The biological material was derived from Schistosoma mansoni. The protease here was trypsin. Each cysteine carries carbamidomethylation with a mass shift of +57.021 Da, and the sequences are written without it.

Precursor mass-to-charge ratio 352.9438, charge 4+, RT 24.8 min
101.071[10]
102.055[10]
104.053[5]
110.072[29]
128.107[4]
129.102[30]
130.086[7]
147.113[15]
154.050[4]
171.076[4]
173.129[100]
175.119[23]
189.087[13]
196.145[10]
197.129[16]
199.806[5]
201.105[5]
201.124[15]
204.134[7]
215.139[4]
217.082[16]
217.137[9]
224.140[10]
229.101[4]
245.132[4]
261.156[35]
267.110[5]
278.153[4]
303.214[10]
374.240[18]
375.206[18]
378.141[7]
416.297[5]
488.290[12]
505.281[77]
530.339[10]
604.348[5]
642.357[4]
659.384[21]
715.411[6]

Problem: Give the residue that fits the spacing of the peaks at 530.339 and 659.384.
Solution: Gap of 129.045 observed, consistent with residue mass 129.043 for glutamate (E).

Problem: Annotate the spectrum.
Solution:
y(1)	175.119
y(2)	303.214
y(3)	416.297
y(4)	530.339
y(5)	659.384
y(5)-NH3	642.357
b(2)-H2O	224.140
a(1)	101.071
immonium E	102.055
immonium H	110.072

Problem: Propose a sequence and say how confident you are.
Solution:
- QLIEEHENLKR (prob. 99%)
Probably mixed in: TVMIGGK, 2+, precursor 353.20. Ions: y(1) 147.113, b(2) 201.124, y(2) 204.134, y(3) 261.156, y(4) 374.240, y(5) 505.281, y(6) 604.348